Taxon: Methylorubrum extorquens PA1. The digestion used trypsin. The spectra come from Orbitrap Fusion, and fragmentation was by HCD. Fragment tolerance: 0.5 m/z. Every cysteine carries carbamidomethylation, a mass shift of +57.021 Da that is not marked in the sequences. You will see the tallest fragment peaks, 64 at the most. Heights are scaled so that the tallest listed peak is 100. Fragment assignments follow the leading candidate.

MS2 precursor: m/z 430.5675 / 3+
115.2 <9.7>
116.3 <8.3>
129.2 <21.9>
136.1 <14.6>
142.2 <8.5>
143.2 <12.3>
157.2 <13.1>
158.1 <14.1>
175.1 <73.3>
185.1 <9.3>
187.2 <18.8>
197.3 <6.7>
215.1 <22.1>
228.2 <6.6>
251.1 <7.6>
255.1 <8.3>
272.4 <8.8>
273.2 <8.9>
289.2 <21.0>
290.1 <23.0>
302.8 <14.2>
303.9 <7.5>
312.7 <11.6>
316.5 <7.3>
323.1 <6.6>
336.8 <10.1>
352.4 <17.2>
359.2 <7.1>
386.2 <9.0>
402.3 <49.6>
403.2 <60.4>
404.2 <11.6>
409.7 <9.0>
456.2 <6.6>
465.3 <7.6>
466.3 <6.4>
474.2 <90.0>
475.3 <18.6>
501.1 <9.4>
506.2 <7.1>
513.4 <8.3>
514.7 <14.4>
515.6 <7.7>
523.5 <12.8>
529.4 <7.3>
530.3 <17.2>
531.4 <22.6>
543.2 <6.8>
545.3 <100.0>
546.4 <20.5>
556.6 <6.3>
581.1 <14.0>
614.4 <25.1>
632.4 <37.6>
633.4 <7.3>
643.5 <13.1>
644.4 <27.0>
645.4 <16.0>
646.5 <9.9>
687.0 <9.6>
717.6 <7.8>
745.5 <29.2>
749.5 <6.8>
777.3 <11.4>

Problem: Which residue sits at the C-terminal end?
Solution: R = arginine.

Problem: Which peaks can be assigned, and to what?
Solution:
m/z 545.3: y5
m/z 474.2: y4
m/z 175.1: y1
m/z 403.2: y3
m/z 632.4: b6
m/z 745.5: b7
m/z 290.1: y2
m/z 546.4: y5 M+1
m/z 475.3: y4 M+1
m/z 404.2: y3 M+1
m/z 501.1: b5 or b10(2+)
m/z 386.2: b4 or y3-NH3
m/z 273.2: y5(2+) or y2-NH3
m/z 251.1: b5(2+)
m/z 633.4: b6 M+1
m/z 456.2: y4-H2O

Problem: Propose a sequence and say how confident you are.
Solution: VTKGDMLAAIDR (confidence 0.99)

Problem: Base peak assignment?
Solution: m/z 545.3 = y5; the last 5 residues (AAIDR), charge 1+.

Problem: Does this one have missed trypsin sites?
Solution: It contains 1, located after K3.

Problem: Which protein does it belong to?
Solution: Dihydrolipoyllysine-residue succinyltransferase component of 2-oxoglutarate dehydrogenase complex (odhB, A0AAX3WJI1), residues 171 to 182; number of other genes with the same peptide: 2.